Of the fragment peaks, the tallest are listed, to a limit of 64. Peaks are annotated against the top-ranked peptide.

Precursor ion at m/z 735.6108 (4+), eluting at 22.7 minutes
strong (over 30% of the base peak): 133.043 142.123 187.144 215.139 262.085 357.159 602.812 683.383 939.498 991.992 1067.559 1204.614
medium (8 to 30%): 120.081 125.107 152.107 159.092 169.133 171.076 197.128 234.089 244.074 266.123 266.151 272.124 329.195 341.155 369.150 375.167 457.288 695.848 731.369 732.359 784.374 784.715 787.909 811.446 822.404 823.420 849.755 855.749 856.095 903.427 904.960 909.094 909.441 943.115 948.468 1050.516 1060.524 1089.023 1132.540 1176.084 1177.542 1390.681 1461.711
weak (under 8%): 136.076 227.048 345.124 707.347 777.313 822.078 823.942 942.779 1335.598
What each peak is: 329.195: y3 | 457.288: y4 | 683.383: y6 | 811.446: y7 | 939.498: y8 | 1067.559: y9 | 1204.614: y10 | 602.812: y10^2 | 1390.681: y11 | 695.848: y11^2 | 1461.711: y12 | 731.369: y12^2 | 787.909: y13^2 | 823.420: y14^2 | 904.960: y15^2 | 948.468: y16^2 | 991.992: y17^2 | 1060.524: y18^2 | 707.347: y18^3 | 1089.023: y19^2 | 1132.540: y20^2 | 1176.084: y21^2 | 784.374: y21^3 | 822.078: y22^3 | 855.749: y23^3 | 909.094: y24^3 | 942.779: y25^3 | 215.139: b2 | 375.167: b3 | 1177.542: b21^2 | 1050.516: y9-17 | 197.128: b2-18 | 357.159: b3-18 | 187.144: a2 | 234.089: internal TC(+57.02)-28 | 244.074: internal TC(+57.02)-18 | 262.085: internal TC(+57.02) | 266.123: internal HQ | 369.150: internal SSGH | 133.043: Imm-C(cam) | 136.076: Imm-Y | 159.092: Imm-W | 784.715: y21^3 isotope | 943.115: y25^3 isotope
Candidate peptides:
1) LTC(+57.02)TLSSGHSSYAIAWHQQQPEKGPR: 99%
PTMs: carbamidomethylation on C3
Calculated mass: 2938.4144 Da
Bonds covered: 23 of 25
Source protein: Immunoglobulin lambda variable 4-69 (IGLV4-69, A0A075B6H9)
Location: 40-65
Species: Homo sapiens
Observed mass: 2938.414 Da
Residues whose order the peaks leave open: G24-R26

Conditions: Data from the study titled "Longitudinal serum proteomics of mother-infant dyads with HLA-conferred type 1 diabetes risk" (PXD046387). Derived from Homo sapiens. Sample details: material: serum; clinical group: HLA-conferred type 1 diabetes risk. Protease: trypsin. These are HCD spectra acquired on Q Exactive HF.